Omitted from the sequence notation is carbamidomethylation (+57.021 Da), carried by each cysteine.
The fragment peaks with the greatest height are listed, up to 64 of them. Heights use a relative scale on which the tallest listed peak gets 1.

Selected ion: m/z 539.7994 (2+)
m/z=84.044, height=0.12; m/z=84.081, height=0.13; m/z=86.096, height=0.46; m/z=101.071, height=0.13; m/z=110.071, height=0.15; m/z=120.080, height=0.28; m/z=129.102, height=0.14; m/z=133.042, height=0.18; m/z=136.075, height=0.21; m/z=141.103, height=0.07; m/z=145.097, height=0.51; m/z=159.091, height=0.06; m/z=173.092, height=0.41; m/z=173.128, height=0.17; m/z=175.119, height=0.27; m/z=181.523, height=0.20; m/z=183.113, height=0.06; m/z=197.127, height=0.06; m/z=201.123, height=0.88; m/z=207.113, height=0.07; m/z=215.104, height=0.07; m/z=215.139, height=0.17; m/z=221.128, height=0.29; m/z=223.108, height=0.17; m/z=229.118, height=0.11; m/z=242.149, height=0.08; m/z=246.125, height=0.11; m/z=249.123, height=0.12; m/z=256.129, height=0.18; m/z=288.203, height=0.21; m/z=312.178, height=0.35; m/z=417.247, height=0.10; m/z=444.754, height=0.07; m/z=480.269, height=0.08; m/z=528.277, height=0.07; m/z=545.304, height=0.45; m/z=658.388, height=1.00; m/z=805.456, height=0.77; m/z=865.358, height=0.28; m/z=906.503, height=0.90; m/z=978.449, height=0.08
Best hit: TATFLQELR
Estimated probability: 0.99
Formula: C48H79N13O15
Calculated mass: 1077.5819 Da
Matched intensity: 64%
Protein: WD domain, G-beta repeat-containing protein (TGME49_201700, S8F6C0)
Species: Toxoplasma gondii
Residues the ladder does not order: T1-A2
Fragment matches: 84.044 [imm. E-H2O], 86.096 [imm. L/I], 101.071 [imm. Q], 120.080 [imm. F], 145.097 [a2], 173.092 [b2], 175.119 [y1], 221.128 [int(TF-CO)], 242.149 [int(LQ)], 249.123 [int(TF)], 256.129 [b3-H2O], 288.203 [y2], 417.247 [y3], 444.754 [y7-H2O++], 480.269 [y8-H2O++], 528.277 [y4-NH3], 545.304 [y4], 658.388 [y5], 805.456 [y6], 906.503 [y7]

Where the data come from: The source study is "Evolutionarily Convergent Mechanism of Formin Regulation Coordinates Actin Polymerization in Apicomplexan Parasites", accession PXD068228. Sample origin: Toxoplasma gondii ME49. The sample: strain: ME49; extract: in-gel tryptic digest. Peptides were generated by digestion with trypsin. Acquired on Orbitrap Eclipse.